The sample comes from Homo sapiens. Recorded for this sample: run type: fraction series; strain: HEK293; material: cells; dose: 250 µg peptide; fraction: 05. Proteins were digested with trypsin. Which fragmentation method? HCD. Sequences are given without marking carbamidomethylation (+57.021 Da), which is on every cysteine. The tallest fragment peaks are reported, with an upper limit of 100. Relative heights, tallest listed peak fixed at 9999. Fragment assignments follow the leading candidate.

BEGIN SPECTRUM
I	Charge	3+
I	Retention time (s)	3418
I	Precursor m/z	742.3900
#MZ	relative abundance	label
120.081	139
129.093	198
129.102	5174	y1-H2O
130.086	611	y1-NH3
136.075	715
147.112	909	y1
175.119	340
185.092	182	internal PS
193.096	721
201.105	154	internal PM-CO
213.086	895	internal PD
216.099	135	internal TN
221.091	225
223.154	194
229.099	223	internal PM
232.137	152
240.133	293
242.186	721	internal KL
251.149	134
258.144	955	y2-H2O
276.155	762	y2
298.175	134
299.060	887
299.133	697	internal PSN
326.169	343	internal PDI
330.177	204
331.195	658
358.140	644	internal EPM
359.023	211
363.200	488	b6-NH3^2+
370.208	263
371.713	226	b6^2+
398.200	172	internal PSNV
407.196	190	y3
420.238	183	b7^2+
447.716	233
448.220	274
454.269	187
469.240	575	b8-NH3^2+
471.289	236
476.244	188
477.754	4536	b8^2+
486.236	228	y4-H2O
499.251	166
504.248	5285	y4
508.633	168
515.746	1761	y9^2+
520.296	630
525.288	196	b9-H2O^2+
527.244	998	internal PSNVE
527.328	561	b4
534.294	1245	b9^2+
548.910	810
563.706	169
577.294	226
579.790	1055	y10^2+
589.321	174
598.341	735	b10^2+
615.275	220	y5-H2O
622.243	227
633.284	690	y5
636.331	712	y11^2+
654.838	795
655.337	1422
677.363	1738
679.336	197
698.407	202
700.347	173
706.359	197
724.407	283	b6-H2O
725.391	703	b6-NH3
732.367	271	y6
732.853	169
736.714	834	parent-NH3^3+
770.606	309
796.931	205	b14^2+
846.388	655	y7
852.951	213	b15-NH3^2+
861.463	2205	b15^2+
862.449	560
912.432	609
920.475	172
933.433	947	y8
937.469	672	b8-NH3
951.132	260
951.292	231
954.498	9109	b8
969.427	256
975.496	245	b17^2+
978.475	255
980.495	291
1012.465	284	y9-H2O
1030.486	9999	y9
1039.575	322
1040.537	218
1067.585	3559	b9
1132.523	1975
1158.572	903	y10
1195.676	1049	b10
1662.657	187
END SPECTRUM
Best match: RKLETNPDIKPSNVEPMEK [confident, 99%]
Modified residues: none | Formula: C95H161N27O32S | Calculated mass: 2224.1522 Da | Precursor mass error: -1.8 ppm | From protein: Guanine nucleotide-binding protein-like 3 (GNL3, Q9BVP2) | Species: Homo sapiens | Order taken from the database: R1-E4, T5-N6